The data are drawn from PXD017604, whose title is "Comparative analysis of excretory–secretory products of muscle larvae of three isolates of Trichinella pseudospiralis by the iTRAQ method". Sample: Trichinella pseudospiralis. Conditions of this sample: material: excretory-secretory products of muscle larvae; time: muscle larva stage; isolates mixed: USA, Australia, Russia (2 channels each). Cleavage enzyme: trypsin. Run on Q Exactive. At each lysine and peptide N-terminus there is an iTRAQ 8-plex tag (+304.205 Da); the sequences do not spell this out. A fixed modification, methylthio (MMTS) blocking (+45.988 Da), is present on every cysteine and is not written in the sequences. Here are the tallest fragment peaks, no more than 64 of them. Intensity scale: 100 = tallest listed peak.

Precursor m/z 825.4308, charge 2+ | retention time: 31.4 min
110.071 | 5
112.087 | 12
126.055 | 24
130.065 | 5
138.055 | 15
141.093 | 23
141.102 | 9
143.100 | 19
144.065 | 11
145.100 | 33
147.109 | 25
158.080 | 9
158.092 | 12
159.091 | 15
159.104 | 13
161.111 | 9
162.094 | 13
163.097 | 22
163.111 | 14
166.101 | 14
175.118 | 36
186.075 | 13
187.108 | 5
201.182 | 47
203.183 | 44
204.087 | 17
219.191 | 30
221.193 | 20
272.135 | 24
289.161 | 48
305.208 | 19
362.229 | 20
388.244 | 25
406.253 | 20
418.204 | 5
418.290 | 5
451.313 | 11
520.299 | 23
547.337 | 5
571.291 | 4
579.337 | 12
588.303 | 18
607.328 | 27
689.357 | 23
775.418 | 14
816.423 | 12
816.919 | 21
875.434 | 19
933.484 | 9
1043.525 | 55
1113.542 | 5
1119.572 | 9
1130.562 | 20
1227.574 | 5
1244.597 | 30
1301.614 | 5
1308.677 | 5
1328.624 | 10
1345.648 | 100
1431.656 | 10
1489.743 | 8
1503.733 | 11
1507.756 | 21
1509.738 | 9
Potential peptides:
1. TNSPAWTGIENR - confident
Molecular formula: C64[13C]7H112N21[15N]O23 | Theoretical neutral mass: 1648.8476 Da | Precursor error: -0.3 ppm | Precursor neutral mass: 1648.847 Da
Annotated peaks: 175.118 is y1; 289.161 is y2; 418.204 is y3; 588.303 is y5; 689.357 is y6; 875.434 is y7; 1043.525 is y9; 1130.562 is y10; 1244.597 is y11; 406.253 is b1; 520.299 is b2; 607.328 is b3; 775.418 is b5; 1119.572 is b8; 158.092 is y1-NH3; 272.135 is y2-NH3; 571.291 is y5-NH3; 1113.542 is y10-NH3; 1227.574 is y11-NH3; 579.337 is a3; 816.423 is prec-H2O(2+); 816.919 is prec-NH3(2+); 112.087 is R-NH3 immonium; 159.091 is W immonium